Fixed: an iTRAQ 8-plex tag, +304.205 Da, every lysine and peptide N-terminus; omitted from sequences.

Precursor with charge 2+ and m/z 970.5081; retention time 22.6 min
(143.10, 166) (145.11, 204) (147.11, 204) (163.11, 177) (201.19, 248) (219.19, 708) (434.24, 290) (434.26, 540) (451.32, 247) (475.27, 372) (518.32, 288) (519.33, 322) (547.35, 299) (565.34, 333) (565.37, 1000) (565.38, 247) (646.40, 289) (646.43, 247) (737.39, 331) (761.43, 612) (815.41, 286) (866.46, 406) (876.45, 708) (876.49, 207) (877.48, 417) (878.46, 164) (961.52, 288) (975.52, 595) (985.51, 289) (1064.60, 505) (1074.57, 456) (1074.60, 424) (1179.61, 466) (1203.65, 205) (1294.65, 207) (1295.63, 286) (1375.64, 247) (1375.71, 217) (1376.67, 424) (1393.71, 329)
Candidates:
- ELVDDVVEGN[+0.9840]GGK (confidence 98%)
Modified residues: deamidation on N10
Calculated mass: 1939.0360 Da
Mass error: -17.7 ppm
Share of listed intensity explained: 54%
Bonds covered: 10 of 12
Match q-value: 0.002
Protein: Uncharacterized protein (Ahy_A04g017068, A0A445D9V5)
Residues: 411-423
Protein's organism: Arachis hypogaea
Residues whose order the peaks leave open: G9-N10
Ion assignments: y3+ (565.37) | b5+ (876.45) | b4+ (761.43) | b6+ (975.52) | b1+ (434.26) | y8+ (1064.60) | y9+ (1179.61) | b7+ (1074.60) | y11-NH3+ (1376.67) | y6+ (866.46) | y11+ (1393.71) | b2+ (547.35) | b3+ (646.40) | prec-H2O++ (961.52) | y1+ (451.32) | b10+ (1375.71) | y10+ (1294.65) | b8+ (1203.65)

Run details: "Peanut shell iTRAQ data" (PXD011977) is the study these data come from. This sample is of Arachis hypogaea origin. The sample: run type: fraction series; material: shell; extract: high-pH reversed-phase peptide fraction; itraq channels: mixed treatment conditions. Proteins were digested with trypsin. These spectra were measured on TripleTOF 5600.